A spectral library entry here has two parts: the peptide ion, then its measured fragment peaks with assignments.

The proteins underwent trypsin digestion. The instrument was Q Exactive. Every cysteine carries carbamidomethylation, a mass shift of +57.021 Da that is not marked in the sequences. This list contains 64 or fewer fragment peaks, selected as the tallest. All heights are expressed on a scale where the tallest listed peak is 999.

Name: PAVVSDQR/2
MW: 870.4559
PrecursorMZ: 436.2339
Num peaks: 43
70.05 21
70.07 999 P immonium
72.08 361 V immonium
84.08 94
86.10 71
101.07 24 Q immonium
110.07 172
117.07 28
126.09 124
129.10 107
130.09 35
136.07 28
141.10 420 a2
143.12 126 AV-CO internal
145.06 38
147.11 93
153.07 22
169.08 35
169.10 783 b2
171.11 78 AV internal
171.15 98
175.12 103 y1
198.09 214
204.13 101
216.10 107
218.15 33
223.15 78
251.15 45
268.16 274 b3
287.17 29
289.16 27
303.18 504 y2
414.27 26
471.29 41
505.24 142 y4
516.29 121
558.32 354
604.30 293 y5
657.39 128
675.33 25
703.37 275 y6
728.42 28
774.41 247 y7
Match probability: 99%

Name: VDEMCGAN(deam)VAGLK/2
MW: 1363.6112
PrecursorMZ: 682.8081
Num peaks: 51
101.07 103
102.06 235 E immonium
104.05 80 M immonium
120.08 219
129.10 328 y1-H2O
130.09 97 y1-NH3
133.04 178 C(cam) immonium
136.08 91
143.12 592
147.11 327 y1
157.10 226
169.10 118
171.11 193
175.12 205
183.15 953
185.09 129
187.11 295 a2
211.14 695
215.08 78
215.10 999 b2
215.14 64
244.16 116
245.08 310
266.42 62
268.16 107
282.18 363
317.22 115 y3
344.14 711 b3
376.12 64 DEM internal
382.95 288
388.25 297 y4
396.22 78
399.19 69
475.19 72 b4
566.29 204
597.78 825
602.35 121 y6
673.38 79 y7
730.41 638 y8
799.34 283
849.38 108
890.44 757 y9
913.38 247
921.41 97
984.42 575
1021.47 244 y10
1033.49 76
1041.65 89
1194.57 116
1195.55 108
1265.55 225 y12
Match probability: 95%